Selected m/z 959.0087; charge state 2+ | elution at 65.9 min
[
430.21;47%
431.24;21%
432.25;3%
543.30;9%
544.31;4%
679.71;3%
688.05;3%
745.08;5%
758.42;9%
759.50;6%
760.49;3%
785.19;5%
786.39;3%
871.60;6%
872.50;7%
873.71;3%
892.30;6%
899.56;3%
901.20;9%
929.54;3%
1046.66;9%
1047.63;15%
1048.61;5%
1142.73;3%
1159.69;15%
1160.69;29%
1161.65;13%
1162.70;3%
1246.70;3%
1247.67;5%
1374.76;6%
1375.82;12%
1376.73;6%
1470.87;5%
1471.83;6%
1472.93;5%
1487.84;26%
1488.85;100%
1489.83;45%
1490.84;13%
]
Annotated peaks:
mz,ion
430.21,y4
1487.84,b14
1159.69,b11
543.30,y5
758.42,y7
1046.66,b10
1374.76,b13
871.60,y8
1471.83,y14
1472.93,y14+i
1470.87,b14-NH3
544.31,y5+i
929.54,b9-H2O
1142.73,b11-NH3
1246.70,b12
Top candidate: NFLAGSKDNVISQIPSQV
ID confidence: 90%
Other possibilities: none in contention
Modifications: none; Molecular formula: C84H137N23O28; Intensity explained: 32%; Bond coverage: 6 of 17; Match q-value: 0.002; Neutral mass: 1916.003 Da; Peptide ends: one end was not made by the enzyme; Residues the ladder does not order: N1-A4, G5-V10, P15-V18

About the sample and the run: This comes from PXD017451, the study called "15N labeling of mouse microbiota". The sample: organism: Mus musculus gut microbiota; material: stool; treatment: 15N-labelled diet; mixture: labelled sample plus unlabelled day 0 reference. enzyme=trypsin. Recorded with CID fragmentation (instrument: LTQ Orbitrap Elite). Fragments were measured at unit resolution, so match them within 0.5 m/z.